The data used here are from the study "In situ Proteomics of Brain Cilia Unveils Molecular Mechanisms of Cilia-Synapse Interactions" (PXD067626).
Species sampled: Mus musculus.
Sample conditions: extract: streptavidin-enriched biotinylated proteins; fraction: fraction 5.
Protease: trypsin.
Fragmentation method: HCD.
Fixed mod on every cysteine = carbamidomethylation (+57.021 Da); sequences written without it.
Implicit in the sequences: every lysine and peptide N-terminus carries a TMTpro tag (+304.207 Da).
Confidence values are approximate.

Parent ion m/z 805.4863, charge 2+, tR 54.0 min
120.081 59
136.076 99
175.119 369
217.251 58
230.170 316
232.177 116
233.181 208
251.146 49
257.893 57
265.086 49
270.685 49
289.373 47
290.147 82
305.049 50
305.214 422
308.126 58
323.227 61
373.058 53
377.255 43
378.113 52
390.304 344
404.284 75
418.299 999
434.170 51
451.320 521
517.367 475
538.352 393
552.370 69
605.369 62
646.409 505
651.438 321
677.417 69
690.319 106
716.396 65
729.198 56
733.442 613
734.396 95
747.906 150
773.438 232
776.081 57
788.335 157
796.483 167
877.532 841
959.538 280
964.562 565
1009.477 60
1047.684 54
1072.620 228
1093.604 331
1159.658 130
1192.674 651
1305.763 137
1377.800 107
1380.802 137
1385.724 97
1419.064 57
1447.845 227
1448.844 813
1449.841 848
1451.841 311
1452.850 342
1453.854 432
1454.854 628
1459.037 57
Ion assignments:
305.214 whole tag
390.304 a1
418.299 b1
451.320 y1
517.367 b2
538.352 y2
646.409 b3
651.438 y3
733.442 b4
796.483 prec-18^2
877.532 y5
959.538 b6
964.562 y6
1072.620 b7
1093.604 y7
1159.658 b8
1192.674 y8
What it could be:
#1 IVESPELSK [near certain]
Mods: only the fixed ones
Elemental formula: C60[13C]14H126N12[15N]4O22
Calculated monoisotopic mass: 1608.9584 Da
Mass error: -0.2 ppm
Backbone bonds with an ion: 7 of 8
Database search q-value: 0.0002
Protein: SEC23-interacting protein (Sec23ip, G3X928)
Residues: 921-929
Protein's organism: Mus musculus
Observed mass: 1608.958 Da